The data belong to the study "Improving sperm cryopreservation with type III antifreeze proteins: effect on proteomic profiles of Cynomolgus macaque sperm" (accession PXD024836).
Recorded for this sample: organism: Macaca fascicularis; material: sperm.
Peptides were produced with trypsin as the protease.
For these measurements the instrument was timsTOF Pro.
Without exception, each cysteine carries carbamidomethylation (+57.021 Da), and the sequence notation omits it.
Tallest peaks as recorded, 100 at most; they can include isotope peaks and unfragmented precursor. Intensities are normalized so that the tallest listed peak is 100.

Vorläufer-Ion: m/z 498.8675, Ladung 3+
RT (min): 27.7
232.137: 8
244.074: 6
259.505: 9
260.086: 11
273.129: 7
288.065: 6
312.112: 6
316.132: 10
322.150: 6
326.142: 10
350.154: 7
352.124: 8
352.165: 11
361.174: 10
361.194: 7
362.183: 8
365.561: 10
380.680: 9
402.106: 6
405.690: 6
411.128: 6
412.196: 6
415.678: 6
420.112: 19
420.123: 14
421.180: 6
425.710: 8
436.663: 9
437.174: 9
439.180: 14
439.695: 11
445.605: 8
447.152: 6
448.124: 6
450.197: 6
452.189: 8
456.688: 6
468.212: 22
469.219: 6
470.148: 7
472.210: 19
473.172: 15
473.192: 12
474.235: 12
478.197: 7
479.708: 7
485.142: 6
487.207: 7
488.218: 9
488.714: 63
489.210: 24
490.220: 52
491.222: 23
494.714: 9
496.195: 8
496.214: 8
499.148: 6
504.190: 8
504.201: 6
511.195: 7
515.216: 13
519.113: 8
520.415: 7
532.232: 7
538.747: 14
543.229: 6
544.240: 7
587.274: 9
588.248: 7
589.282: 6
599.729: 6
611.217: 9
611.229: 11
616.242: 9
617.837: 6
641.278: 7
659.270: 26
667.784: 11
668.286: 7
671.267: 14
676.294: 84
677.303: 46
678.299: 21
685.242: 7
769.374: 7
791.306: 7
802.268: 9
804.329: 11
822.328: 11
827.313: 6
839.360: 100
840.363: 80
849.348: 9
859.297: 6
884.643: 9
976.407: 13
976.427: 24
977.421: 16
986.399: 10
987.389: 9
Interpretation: CGSDVHYWEEGR
Confidence: almost certain
Theoretical neutral mass: 1493.5994 Da; Precursor error: -12.5 ppm; Intensity explained: 49%; Cleavages seen: 8 of 11; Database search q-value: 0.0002; Precursor neutral mass: 1493.581 Da
Peak annotations: 232.137 is y2; 260.086 is internal GSD; 361.174 is y3; 402.106 is b4-H2O; 420.112 is b4; 472.210 is y4-H2O; 473.192 is y4-NH3; 479.708 is y7-H2O^2; 487.207 is internal HYW; 488.714 is y7^2; 490.220 is y4; 491.222 is y4+i; 515.216 is internal DVHY; 616.242 is internal HYWE; 659.270 is y5-NH3; 667.784 is y11^2; 668.286 is y11^2+i; 676.294 is y5; 677.303 is y5+i; 822.328 is y6-NH3; 839.360 is y6; 840.363 is y6+i; 976.427 is y7